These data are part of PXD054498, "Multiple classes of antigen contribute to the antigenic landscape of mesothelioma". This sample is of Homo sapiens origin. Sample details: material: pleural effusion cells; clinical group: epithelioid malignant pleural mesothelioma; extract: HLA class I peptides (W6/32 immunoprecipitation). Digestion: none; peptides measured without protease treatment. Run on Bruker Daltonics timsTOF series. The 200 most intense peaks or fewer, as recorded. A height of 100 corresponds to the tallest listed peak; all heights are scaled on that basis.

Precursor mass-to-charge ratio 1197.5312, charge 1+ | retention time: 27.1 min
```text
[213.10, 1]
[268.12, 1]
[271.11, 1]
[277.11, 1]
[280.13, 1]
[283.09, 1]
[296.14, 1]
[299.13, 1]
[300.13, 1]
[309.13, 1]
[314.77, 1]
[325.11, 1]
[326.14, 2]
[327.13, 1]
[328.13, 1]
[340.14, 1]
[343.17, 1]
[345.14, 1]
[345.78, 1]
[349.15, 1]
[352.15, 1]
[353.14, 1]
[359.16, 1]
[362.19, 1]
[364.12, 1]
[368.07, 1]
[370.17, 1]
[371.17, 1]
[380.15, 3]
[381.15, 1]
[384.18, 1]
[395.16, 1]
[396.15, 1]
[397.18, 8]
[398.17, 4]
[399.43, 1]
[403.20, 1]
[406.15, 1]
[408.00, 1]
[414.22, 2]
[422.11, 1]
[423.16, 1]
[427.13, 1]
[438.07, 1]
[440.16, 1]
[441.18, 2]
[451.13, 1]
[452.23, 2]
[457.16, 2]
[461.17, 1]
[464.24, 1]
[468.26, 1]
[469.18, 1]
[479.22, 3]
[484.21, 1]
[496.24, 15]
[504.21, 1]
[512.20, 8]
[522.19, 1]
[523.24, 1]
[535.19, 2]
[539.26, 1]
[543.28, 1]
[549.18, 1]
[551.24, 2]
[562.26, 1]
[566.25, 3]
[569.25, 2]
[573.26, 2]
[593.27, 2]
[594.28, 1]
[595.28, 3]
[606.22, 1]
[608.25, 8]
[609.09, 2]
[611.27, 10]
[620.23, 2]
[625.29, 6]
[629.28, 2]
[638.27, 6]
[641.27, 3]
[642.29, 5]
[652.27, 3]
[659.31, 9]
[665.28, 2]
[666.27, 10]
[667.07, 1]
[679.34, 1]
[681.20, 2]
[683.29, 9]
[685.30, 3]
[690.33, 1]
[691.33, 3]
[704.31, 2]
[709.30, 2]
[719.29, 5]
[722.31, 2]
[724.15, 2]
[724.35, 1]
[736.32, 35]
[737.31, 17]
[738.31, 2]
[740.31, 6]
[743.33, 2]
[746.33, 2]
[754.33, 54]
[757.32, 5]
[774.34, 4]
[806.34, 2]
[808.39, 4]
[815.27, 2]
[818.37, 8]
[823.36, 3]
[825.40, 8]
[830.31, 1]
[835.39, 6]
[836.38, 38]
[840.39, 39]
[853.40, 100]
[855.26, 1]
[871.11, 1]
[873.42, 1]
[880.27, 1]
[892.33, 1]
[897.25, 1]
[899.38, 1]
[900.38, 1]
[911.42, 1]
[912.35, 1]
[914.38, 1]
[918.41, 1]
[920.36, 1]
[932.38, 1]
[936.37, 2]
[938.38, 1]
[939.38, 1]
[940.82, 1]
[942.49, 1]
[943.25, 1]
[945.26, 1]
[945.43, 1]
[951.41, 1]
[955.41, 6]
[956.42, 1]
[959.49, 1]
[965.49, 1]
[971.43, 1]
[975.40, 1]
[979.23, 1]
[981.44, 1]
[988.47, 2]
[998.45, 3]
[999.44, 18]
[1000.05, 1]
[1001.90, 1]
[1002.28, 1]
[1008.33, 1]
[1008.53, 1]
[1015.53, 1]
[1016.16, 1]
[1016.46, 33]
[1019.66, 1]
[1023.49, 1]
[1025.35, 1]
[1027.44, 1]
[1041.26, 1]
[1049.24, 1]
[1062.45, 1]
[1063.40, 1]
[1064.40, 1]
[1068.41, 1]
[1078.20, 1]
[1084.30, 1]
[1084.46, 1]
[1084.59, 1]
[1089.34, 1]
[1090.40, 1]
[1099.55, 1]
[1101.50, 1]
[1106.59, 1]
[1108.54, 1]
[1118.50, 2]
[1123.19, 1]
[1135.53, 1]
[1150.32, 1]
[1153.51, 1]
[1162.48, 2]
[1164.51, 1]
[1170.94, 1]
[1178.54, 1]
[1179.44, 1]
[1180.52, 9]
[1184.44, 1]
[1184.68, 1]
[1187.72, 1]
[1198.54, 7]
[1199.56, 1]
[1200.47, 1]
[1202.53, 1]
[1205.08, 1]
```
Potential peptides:
1. ELDPNNAVYY, probability 0.99
Modifications: none
Chemical formula: C54H76N12O19
Precursor error: -9.2 ppm
Matched intensity: 64%
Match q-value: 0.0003
From protein: Small glutamine-rich tetratricopeptide repeat-containing protein beta (SGTB, Q96EQ0)
Location: 113-122
Stretches of unproven order: E1-L2
Labelled peaks: 300.13 = int. NNA, 326.14 = int. PNN, 327.13 = y2-H2O, 345.14 = y2, 397.18 = int. PNNA, 496.24 = int. PNNAV, 551.24 = b5-H2O, 569.25 = b5, 629.28 = y5, 659.31 = int. PNNAVY, 665.28 = b6-H2O, 666.27 = b6-NH3, 683.29 = b6, 736.32 = b7-H2O, 737.31 = b7-NH3, 738.31 = b7-NH3 13C, 743.33 = y6, 754.33 = b7, 823.36 = y7-NH3, 825.40 = a8, 835.39 = b8-H2O, 836.38 = b8-NH3, 840.39 = y7, 853.40 = b8, 938.38 = y8-NH3, 939.38 = y8-NH3 13C, 955.41 = y8, 956.42 = y8 13C, 988.47 = a9, 998.45 = b9-H2O, 999.44 = b9-NH3, 1016.46 = b9, 1180.52 = p-NH3